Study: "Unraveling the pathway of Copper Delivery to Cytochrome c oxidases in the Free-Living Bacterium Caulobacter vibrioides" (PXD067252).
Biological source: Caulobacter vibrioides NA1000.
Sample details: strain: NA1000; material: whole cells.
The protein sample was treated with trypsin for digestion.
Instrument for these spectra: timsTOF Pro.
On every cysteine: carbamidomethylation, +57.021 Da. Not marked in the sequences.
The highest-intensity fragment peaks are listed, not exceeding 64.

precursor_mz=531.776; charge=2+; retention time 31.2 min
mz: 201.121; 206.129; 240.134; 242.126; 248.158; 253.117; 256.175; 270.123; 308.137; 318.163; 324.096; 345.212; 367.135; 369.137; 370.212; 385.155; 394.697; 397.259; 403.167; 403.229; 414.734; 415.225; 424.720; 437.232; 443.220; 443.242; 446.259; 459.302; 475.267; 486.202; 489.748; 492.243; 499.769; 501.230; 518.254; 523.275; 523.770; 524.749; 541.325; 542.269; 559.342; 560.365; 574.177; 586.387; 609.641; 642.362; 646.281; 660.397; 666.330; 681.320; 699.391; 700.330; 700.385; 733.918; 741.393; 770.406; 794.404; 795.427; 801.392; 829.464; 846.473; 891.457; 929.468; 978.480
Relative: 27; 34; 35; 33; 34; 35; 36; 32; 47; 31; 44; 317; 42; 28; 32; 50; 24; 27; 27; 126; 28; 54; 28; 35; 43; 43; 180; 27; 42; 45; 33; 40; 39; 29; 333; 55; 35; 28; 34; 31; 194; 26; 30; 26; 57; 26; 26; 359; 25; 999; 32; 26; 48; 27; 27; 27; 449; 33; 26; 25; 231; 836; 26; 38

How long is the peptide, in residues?
Number of residues: 9.

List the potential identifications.
DTWTITPTK
Conf.: 99%
Other contenders: n/a

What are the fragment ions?
248.158,y2
345.212,y3
446.259,y4
559.342,y5
660.397,y6
846.473,y7
403.167,b3
541.325,y5-H2O
414.734,y7-H2O++
415.225,y7-NH3++
385.155,b3-H2O
486.202,b4-H2O
700.330,b6-H2O